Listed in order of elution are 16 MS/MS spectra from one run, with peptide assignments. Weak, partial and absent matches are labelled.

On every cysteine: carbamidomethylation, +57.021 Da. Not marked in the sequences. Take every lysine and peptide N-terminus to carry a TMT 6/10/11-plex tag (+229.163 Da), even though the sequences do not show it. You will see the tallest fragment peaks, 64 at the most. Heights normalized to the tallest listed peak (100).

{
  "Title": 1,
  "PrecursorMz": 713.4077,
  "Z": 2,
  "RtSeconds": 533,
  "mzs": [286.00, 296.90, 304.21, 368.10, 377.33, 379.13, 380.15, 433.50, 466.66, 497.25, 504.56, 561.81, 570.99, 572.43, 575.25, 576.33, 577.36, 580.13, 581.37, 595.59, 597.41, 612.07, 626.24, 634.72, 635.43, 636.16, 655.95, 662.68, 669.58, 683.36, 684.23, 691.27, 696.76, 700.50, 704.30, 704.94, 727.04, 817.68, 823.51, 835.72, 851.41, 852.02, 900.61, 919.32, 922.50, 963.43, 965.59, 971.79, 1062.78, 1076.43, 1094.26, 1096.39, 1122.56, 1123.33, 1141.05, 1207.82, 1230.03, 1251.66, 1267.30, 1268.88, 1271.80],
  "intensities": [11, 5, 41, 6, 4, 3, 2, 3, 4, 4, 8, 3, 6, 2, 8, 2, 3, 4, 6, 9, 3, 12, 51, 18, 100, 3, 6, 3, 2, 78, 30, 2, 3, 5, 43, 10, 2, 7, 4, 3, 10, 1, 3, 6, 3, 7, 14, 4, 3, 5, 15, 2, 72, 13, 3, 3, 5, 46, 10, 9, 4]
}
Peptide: KLEAAEER with a sodium ion in place of a proton (+21.982 Da); the site is not settled
Confidence: strong
What each peak is: 286.00 y2-H2O, 304.21 y2, 575.25 y5, 576.33 y5 isotope, 626.24 b7^2+, 683.36 b2-NH3, 684.23 b2-NH3 isotope, 700.50 b2, 704.30 precursor-H2O^2+, 823.51 a3, 851.41 b3, 922.50 b4, 965.59 a5, 1122.56 b6, 1251.66 b7

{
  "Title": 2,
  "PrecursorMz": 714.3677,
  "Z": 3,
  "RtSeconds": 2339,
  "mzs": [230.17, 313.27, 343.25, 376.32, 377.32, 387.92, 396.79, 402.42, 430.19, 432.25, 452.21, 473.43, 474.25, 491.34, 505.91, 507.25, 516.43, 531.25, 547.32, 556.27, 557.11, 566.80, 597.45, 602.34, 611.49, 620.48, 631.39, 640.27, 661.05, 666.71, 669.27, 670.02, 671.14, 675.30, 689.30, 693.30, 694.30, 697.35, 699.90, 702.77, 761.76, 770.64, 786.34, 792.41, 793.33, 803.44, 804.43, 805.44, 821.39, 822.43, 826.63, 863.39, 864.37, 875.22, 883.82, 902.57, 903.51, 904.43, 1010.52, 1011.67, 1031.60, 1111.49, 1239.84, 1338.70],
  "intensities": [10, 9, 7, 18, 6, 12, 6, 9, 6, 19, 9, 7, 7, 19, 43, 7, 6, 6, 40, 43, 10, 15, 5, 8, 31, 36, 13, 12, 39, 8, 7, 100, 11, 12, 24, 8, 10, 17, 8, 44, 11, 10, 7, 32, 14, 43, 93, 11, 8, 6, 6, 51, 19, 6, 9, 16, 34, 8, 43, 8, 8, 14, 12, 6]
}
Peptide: TCTTVAFTQVNSE(-18.01)DK
Confidence: weak
Other possibilities: TCTTVAFTQVNSED(-18.01)K - very weak; TCTTVAFTQVNS(-18.01)EDK - very weak
What each peak is (top candidate): 376.32 y1, 377.32 y1 isotope, 396.79 b5^2+, 402.42 y5^2+, 432.25 b6^2+, 452.21 y6^2+, 491.34 y2, 505.91 b7^2+, 547.32 b8-H2O^2+, 556.27 b8^2+, 602.34 y3, 611.49 b9-H2O^2+, 620.48 b9^2+, 640.27 y9^2+, 661.05 b10-H2O^2+, 670.02 b10^2+, 675.30 y10^2+ or b4-H2O, 689.30 y4, 693.30 b4, 770.64 b12^2+, 786.34 y5-NH3, 792.41 b5, 793.33 b5 isotope, 803.44 y5, 863.39 b6, 864.37 b6 isotope, 883.82 b14^2+, 902.57 y6, 1010.52 b7, 1011.67 b7 isotope, 1111.49 b8, 1338.70 b10

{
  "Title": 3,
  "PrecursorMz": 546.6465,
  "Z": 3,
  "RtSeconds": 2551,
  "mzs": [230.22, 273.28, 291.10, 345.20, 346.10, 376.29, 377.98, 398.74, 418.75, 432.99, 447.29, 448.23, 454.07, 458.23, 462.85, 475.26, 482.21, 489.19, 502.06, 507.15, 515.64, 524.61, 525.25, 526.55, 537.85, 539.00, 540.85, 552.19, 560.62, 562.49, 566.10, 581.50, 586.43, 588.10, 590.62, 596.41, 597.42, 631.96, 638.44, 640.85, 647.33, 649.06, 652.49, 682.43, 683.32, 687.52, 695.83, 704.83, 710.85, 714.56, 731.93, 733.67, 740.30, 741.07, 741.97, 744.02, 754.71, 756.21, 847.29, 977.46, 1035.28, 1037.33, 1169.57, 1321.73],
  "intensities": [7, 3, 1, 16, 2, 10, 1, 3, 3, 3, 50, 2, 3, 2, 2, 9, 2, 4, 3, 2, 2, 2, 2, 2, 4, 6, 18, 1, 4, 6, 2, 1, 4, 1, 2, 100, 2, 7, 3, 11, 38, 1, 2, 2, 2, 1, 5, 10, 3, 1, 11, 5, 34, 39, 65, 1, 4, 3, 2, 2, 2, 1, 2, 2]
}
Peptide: DLQQQLVDAK with a sodium ion in place of a proton (+21.982 Da) (unlocalised)
Confidence: strong
What each peak is: 345.20 b1, 376.29 y1, 398.74 y5^2+, 447.29 y2, 448.23 y2 isotope, 462.85 y6^2+, 540.85 precursor-H2O^3+, 586.43 b3, 596.41 b8^2+, 631.96 b9^2+, 638.44 y9-H2O^2+, 647.33 y9^2+

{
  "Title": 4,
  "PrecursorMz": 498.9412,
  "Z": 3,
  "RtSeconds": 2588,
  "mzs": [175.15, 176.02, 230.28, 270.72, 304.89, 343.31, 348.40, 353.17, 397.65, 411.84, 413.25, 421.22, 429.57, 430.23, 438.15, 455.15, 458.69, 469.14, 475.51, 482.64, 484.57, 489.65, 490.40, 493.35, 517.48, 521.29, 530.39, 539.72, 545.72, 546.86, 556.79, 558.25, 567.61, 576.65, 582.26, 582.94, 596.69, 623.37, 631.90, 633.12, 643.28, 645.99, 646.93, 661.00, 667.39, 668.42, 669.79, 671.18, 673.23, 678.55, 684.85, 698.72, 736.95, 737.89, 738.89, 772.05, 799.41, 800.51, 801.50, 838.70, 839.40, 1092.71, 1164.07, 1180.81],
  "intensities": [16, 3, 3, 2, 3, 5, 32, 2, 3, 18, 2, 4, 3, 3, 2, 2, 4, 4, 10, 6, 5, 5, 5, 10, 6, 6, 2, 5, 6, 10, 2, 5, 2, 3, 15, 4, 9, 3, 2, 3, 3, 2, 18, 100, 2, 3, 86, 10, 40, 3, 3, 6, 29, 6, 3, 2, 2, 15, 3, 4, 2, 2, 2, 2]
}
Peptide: LSQLEGVNVER plus a sodium ion in place of a proton (+21.982 Da), site not determined
Confidence: strong
What each peak is: 175.15 y1, 343.31 b1, 411.84 b5^2+, 430.23 b2, 469.14 y8^2+, 489.65 b7^2+, 530.39 a3, 546.86 b8^2+, 558.25 b3, 576.65 y10^2+, 596.69 b9^2+, 661.00 b10^2+, 671.18 b4, 673.23 y6

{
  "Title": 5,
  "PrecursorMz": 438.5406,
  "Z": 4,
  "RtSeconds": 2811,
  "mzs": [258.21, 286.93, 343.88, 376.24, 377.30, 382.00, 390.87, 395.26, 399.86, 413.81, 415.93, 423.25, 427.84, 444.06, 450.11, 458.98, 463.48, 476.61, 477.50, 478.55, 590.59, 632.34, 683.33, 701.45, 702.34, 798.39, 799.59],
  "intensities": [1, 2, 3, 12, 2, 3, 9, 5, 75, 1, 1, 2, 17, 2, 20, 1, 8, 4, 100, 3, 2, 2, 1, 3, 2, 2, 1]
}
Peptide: KVPAVPET(-18.01)LK
Confidence: moderate
Other possibilities: KVPAVPE(-18.01)TLK - very weak
What each peak is (top candidate): 286.93 y3^2+, 343.88 b2^2+, 376.24 y1, 377.30 y1 isotope, 390.87 y5-H2O^2+, 399.86 y5^2+, 427.84 b4^2+, 477.50 b5^2+, 701.45 y4

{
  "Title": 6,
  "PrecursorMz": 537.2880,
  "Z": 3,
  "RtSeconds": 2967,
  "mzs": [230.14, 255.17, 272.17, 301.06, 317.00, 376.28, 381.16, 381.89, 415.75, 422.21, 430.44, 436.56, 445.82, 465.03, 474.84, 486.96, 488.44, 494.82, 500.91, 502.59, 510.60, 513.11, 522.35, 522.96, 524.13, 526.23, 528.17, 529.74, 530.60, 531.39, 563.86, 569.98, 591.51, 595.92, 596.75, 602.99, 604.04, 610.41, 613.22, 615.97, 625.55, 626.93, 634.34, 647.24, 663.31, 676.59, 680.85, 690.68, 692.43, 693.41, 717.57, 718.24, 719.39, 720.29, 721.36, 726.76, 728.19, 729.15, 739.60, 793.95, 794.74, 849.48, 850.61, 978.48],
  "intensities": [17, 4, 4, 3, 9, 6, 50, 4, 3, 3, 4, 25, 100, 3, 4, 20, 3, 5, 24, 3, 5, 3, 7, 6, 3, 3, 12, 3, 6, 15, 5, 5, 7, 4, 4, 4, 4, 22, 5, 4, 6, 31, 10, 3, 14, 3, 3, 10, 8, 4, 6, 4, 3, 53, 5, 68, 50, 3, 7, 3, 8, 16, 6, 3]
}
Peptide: unassigned

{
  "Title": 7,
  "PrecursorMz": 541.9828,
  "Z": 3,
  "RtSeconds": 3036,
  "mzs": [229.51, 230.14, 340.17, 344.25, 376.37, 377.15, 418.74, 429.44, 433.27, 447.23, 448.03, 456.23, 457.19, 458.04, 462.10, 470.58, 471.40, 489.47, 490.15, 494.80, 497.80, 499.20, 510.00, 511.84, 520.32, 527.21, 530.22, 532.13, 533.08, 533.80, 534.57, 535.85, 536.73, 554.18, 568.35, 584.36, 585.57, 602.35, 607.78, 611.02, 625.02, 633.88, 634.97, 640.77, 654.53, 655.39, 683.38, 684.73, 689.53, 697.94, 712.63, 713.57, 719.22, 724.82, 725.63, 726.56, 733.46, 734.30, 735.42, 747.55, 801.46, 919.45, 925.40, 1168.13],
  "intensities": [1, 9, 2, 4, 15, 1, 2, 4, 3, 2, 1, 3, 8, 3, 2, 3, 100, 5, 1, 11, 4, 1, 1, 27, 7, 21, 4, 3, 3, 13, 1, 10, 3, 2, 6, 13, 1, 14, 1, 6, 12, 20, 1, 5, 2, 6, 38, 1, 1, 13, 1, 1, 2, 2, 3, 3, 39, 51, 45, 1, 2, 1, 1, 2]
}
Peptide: NIPESTEILK with a sodium ion in place of a proton (+21.982 Da); the site is not settled
Confidence: strong
What each peak is: 344.25 b1, 376.37 y1, 429.44 a2, 457.19 b2, 458.04 b2 isotope, 471.40 y6^2+ or y2-H2O, 489.47 y2, 511.84 b7^2+, 527.21 y7-H2O^2+ or y7-NH3^2+, 535.85 y7^2+, 568.35 b8^2+, 584.36 y8^2+ or y3-H2O, 602.35 y3, 625.02 b9^2+, 640.77 y9^2+, 655.39 a4, 683.38 b4

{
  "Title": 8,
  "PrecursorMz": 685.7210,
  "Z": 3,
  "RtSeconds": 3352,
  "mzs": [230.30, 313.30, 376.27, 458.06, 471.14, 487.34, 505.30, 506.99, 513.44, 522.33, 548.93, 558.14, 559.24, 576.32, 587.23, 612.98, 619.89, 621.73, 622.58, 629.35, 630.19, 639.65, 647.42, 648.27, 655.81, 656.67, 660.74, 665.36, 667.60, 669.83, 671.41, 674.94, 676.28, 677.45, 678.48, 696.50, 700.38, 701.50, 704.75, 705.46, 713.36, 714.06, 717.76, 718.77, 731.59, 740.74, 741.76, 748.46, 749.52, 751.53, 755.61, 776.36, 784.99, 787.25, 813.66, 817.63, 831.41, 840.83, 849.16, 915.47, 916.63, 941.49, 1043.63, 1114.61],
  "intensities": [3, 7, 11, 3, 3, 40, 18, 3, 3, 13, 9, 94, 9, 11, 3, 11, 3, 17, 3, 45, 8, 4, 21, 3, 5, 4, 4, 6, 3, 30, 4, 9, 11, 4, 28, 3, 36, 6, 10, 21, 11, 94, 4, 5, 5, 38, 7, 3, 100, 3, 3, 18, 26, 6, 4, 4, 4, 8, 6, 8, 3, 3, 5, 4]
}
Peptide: no reliable match

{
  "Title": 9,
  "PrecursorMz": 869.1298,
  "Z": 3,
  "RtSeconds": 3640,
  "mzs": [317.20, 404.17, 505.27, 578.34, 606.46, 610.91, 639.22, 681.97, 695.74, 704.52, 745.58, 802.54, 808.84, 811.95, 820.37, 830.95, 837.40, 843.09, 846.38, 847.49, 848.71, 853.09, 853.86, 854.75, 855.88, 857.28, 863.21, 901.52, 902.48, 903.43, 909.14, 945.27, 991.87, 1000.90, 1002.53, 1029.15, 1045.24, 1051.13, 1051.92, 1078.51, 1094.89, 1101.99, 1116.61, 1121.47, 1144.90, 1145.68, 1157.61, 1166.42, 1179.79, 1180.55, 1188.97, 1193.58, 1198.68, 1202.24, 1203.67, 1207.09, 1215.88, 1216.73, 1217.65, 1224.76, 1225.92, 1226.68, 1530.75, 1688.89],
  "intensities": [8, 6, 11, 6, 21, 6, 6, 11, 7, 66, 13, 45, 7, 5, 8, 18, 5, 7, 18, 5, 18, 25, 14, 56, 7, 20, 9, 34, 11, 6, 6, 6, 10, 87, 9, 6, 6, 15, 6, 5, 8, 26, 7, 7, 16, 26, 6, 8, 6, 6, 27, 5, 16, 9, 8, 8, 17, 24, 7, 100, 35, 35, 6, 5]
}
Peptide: SSTTPVVPAEGLVNGVGASGGVSGVR + a sodium ion in place of a proton (+21.982 Da) (site open)
Confidence: weak
What each peak is: 317.20 b1, 404.17 b2, 505.27 b3, 606.46 b4, 745.58 b13^2+, 802.54 b6 or b14^2+, 830.95 b15^2+, 846.38 y10, 847.49 y10 isotope, 853.09 y19^2+, 863.21 precursor-H2O^3+, 901.52 b7, 909.14 b17^2+, 991.87 y22-H2O^2+, 1000.90 y22^2+, 1002.53 y12, 1045.24 b21^2+, 1051.13 y23^2+, 1094.89 b22^2+, 1101.99 y24^2+, 1116.61 y13, 1157.61 b24-H2O^2+, 1198.68 y14-NH3, 1207.09 b25-H2O^2+, 1215.88 y14

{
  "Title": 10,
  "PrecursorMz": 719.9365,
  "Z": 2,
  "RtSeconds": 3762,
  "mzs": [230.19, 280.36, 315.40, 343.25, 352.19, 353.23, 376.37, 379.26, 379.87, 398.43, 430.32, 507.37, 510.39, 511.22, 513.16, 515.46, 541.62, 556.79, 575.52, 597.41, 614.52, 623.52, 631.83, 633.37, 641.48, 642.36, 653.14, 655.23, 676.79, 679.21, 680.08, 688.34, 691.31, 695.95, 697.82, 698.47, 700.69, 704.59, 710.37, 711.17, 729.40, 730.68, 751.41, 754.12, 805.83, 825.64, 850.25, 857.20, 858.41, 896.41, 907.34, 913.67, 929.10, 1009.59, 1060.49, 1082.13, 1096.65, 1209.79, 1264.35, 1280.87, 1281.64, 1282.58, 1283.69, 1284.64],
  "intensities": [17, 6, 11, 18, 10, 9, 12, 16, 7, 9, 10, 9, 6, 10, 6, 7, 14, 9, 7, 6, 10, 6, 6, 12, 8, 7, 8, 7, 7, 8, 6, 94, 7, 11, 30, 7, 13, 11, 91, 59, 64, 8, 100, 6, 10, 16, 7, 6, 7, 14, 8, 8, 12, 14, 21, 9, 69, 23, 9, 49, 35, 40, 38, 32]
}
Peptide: ISLADIAQK, carrying a sodium ion in place of a proton (+21.982 Da) at an undetermined site
Confidence: strong
What each peak is: 315.40 a1, 343.25 b1, 376.37 y1, 430.32 b2, 515.46 a3, 575.52 y3, 597.41 b4-NH3, 614.52 b4, 688.34 y4, 751.41 b5, 825.64 y5, 896.41 y6, 1009.59 y7, 1096.65 y8

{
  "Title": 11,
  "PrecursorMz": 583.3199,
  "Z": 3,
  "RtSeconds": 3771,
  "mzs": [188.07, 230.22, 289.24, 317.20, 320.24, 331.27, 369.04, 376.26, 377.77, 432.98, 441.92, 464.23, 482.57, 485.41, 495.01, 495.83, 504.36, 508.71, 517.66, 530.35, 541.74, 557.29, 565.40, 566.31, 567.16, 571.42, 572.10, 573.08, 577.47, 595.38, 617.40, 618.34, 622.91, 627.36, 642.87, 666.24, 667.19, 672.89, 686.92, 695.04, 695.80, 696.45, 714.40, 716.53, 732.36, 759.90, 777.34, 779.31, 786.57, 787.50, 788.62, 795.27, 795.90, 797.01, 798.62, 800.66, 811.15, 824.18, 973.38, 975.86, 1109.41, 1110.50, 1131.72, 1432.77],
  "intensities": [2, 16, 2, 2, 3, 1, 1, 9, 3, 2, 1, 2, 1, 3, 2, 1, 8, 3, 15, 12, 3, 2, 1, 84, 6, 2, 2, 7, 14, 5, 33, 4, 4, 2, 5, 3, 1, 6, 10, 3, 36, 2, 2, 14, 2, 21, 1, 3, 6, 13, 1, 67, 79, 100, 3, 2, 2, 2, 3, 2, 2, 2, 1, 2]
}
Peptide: SFMALSQDIQK, carrying a sodium ion in place of a proton (+21.982 Da) at an undetermined site
Confidence: weak
What each peak is: 317.20 b1, 376.26 y1, 377.77 y4^2+, 485.41 y6^2+, 504.36 y2, 541.74 y7^2+, 557.29 b8-H2O^2+, 566.31 b8^2+, 595.38 b3, 617.40 y3, 618.34 y3 isotope, 622.91 b9^2+, 642.87 y9^2+, 666.24 b4, 667.19 b4 isotope, 686.92 b10^2+, 716.53 y10^2+, 779.31 b5

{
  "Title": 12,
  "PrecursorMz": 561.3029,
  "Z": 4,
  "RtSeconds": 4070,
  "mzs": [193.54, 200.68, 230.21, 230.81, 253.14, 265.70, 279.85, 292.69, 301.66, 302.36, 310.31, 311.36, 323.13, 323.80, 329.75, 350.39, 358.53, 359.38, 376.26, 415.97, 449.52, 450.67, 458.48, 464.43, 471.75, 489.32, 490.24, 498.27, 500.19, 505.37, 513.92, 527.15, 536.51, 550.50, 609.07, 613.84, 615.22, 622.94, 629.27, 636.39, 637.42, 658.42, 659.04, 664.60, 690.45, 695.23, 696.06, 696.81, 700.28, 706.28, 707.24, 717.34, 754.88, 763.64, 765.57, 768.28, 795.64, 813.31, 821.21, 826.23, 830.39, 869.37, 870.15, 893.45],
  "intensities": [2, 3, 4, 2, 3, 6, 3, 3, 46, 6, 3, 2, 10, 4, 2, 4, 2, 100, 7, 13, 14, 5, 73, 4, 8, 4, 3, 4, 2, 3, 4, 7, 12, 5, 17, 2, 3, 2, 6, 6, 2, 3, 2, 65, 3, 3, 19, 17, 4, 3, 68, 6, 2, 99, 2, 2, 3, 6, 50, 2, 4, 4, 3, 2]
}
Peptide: RTDDIPVWDQEFLK plus a sodium ion in place of a proton (+21.982 Da), site not determined
Confidence: strong
What each peak is: 301.66 b3^2+, 359.38 b4^2+, 376.26 y1, 415.97 b5^2+, 458.48 y5^2+, 489.32 y2, 513.92 b7^2+, 609.07 y7^2+, 636.39 y3, 637.42 y3 isotope, 658.42 y8^2+, 664.60 b9^2+, 700.28 b4-NH3, 707.24 y9^2+, 717.34 b4, 763.64 y10^2+, 821.21 y11^2+, 830.39 b5

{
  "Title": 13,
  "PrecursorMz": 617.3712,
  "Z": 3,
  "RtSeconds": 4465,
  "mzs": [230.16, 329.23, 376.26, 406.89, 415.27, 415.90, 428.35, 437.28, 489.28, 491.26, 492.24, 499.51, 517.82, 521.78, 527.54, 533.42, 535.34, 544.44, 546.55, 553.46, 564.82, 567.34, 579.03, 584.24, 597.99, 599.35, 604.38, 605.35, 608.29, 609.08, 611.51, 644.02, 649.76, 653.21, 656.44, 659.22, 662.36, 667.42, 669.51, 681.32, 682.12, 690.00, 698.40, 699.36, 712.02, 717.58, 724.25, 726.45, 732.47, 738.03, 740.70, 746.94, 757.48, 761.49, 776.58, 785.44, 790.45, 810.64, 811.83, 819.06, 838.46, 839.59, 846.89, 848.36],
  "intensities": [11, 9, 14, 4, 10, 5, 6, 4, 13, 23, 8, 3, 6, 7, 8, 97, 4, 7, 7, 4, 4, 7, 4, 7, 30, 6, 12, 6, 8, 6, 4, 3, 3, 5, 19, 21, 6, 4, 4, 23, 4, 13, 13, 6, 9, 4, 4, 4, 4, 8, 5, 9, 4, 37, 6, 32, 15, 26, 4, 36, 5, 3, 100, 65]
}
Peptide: VVVEEVQVVELK + a sodium ion in place of a proton (+21.982 Da) (site open)
Confidence: strong
What each peak is: 329.23 b1, 376.26 y1, 428.35 b2, 489.28 y2, 533.42 y7^2+, 597.99 y8^2+, 656.44 b4, 662.36 y9^2+, 681.32 b10^2+, 712.02 y10^2+, 738.03 b11^2+, 761.49 y11^2+, 785.44 b5, 838.46 y5, 839.59 y5 isotope

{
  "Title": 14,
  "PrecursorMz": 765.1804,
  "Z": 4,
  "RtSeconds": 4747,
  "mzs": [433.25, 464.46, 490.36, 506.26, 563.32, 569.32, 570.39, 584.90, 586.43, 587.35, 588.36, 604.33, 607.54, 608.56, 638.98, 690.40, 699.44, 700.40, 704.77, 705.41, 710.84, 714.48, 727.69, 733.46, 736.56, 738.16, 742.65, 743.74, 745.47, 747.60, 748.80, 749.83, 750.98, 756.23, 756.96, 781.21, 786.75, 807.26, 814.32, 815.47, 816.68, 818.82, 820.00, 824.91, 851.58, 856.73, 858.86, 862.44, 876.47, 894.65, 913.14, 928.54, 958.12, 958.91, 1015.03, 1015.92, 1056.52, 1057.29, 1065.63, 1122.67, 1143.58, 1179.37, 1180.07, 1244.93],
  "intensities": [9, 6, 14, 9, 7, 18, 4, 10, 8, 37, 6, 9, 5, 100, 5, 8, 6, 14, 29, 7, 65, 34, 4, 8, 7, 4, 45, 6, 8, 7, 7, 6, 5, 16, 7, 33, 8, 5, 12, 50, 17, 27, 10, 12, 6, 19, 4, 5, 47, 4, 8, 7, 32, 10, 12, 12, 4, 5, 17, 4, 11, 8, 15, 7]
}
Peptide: YLPSPAKPDPNLYNTLDLN(-17.03)GGK
Confidence: moderate
What each peak is: 433.25 y2, 490.36 y3, 506.26 b2, 569.32 y4-H2O, 587.35 y4, 588.36 y4 isotope, 608.56 b7^2+, 690.40 b4, 700.40 y5, 710.84 y11^2+, 714.48 b9^2+, 815.47 y6, 876.47 b12^2+, 928.54 y7, 958.12 b13^2+, 1015.03 b14^2+, 1065.63 b15^2+, 1143.58 y9, 1180.07 b17^2+

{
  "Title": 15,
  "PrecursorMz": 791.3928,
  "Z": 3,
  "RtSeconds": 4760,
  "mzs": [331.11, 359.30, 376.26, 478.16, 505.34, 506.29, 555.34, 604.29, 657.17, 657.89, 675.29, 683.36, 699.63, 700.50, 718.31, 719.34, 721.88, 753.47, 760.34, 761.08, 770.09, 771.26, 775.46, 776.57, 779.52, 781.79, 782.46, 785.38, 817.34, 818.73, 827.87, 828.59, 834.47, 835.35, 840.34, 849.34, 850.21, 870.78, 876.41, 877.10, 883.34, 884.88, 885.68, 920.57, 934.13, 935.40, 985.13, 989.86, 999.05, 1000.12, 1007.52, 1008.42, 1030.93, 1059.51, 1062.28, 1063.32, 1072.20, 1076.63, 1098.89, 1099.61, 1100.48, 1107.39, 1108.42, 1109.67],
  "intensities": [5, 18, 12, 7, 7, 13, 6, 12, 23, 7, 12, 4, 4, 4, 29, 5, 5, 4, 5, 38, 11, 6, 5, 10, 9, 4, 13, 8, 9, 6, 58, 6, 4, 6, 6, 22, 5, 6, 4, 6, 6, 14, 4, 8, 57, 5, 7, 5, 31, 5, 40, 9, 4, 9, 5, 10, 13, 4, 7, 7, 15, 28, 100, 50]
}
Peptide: EFPDVLECTMSHAVEK + a sodium ion in place of a proton (+21.982 Da) (site open)
Confidence: strong
What each peak is: 331.11 a1, 359.30 b1 or y1-NH3, 376.26 y1, 478.16 a2, 505.34 y2, 506.29 b2, 604.29 y3, 675.29 y4, 718.31 b4, 719.34 b4 isotope, 721.88 y10^2+, 817.34 b5, 827.87 y12^2+, 849.34 b12^2+, 884.88 b13^2+, 934.13 y14^2+, 999.05 b15^2+, 1007.52 y15^2+

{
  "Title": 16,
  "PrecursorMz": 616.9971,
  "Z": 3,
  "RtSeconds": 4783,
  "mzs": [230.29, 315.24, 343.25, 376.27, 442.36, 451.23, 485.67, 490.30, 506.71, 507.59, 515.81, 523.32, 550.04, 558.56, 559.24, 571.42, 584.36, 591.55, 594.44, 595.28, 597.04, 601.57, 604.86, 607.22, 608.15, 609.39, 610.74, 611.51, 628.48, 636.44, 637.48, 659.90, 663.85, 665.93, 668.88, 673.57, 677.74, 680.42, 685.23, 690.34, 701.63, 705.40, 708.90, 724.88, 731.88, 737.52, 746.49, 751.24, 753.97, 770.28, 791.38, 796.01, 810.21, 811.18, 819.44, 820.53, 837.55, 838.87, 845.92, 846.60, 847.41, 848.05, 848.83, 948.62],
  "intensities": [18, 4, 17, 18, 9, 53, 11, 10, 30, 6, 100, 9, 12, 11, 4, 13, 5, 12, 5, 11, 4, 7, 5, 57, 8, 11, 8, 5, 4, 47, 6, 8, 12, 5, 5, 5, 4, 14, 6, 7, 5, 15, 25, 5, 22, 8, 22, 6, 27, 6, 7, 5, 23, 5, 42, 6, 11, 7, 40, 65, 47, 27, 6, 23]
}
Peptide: no reliable match

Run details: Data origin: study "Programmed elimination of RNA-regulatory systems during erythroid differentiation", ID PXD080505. The study's record names Homo sapiens and Mus musculus. The sample: material: sorted blood reticulocytes; method: TMT multiplexed, SPS-MS3 with FAIMS; fraction: BPRP fraction 03. Proteolytic enzyme: trypsin. The experiment used CID for fragmentation. MS2 resolution: low (0.5 m/z tolerance).